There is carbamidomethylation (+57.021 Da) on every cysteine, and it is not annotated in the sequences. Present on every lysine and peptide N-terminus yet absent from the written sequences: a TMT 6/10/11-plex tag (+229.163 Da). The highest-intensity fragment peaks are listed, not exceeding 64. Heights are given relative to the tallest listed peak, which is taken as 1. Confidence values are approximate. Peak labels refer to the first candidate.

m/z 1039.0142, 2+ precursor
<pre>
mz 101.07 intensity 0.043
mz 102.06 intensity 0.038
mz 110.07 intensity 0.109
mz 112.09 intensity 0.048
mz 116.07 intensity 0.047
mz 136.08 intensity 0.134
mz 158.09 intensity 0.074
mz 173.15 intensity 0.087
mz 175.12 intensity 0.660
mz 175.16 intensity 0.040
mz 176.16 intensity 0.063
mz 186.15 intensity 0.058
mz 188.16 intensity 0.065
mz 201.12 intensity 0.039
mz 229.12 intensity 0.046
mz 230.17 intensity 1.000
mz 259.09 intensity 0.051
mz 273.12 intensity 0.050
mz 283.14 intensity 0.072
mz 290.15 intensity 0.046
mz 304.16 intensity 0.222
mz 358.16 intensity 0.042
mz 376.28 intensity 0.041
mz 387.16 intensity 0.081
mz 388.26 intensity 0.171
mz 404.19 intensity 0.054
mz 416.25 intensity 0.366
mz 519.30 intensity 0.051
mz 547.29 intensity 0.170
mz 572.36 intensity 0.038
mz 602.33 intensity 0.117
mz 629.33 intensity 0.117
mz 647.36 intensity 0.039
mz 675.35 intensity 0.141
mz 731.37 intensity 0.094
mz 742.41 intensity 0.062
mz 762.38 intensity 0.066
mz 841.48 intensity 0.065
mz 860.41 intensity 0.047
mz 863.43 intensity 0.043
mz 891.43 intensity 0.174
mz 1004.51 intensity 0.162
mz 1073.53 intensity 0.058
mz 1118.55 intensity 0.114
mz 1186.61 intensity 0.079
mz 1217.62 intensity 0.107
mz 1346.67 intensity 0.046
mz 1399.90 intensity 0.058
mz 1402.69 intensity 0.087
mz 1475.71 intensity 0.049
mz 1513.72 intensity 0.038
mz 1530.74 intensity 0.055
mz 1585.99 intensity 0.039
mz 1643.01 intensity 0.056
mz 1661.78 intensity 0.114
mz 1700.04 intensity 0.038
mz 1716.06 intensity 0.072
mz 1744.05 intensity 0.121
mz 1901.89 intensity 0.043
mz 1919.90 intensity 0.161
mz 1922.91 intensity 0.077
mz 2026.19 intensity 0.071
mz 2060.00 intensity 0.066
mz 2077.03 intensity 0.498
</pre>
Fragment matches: 175.12 [y1] | 290.15 [y2] | 404.19 [y3] | 602.33 [y5] | 731.37 [y6] | 860.41 [y7] | 1073.53 [y9] | 1186.61 [y10] | 1402.69 [y12] | 1530.74 [y13] | 1661.78 [y14] | 416.25 [b1] | 547.29 [b2] | 675.35 [b3] | 762.38 [b4] | 891.43 [b5] | 1004.51 [b6] | 1118.55 [b7] | 1217.62 [b8] | 1346.67 [b9] | 1475.71 [b10] | 158.09 [y1-NH3] | 273.12 [y2-NH3] | 387.16 [y3-NH3] | 1513.72 [y13-NH3] | 388.26 [a1] | 519.30 [a2] | 647.36 [a3] | 863.43 [a5] | 2077.03 [precursor] | 201.12 [internal VE-CO] | 229.12 [internal VE] | 259.09 [internal EE] | 358.16 [internal VEE] | 101.07 [immonium Q] | 102.06 [immonium E] | 112.09 [immonium R-NH3] | 230.17 [tag ion]
Match: WMQSELNVEEVVNDR
P(correct): 0.99
Formula: C86[13C]4H142N23[15N]O30S
Calculated mass: 2076.0149 Da
Precursor mass error: -0.5 ppm
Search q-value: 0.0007
Species: Homo sapiens
Neutral mass: 2076.014 Da

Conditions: Sample species: Homo sapiens. Cleaved with trypsin. Acquired on Q Exactive HF-X. Fragment peaks have been charge-reduced to 1+ wherever their charge could be determined.